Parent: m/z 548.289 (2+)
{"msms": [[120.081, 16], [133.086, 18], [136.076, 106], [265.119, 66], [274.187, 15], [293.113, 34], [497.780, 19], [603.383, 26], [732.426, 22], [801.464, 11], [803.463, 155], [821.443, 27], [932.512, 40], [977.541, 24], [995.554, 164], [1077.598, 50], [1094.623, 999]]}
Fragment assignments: Y immonium at 136.076 | a2 at 265.119 | b2 at 293.113 | y5 at 603.383 | y6 at 732.426 | y7 at 803.463 | y8 at 932.512
Call: YEAELRTTL [99%]
PTMs: none
Elemental formula: C48H78N12O17
Explained intensity: 25%
Bond coverage: 4 of 8
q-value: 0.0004
Precursor neutral mass: 1094.563 Da
Residues whose order the peaks leave open: L5-L9

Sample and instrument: Organism of origin: Homo sapiens. The sample: material: primary tumor tissue (colon); clinical group: colorectal adenocarcinoma; extract: HLA class I peptides (W6/32 immunoprecipitation). A protease was not used on the sample before the peptides were measured. Measurements were performed with Orbitrap Ascend as the instrument.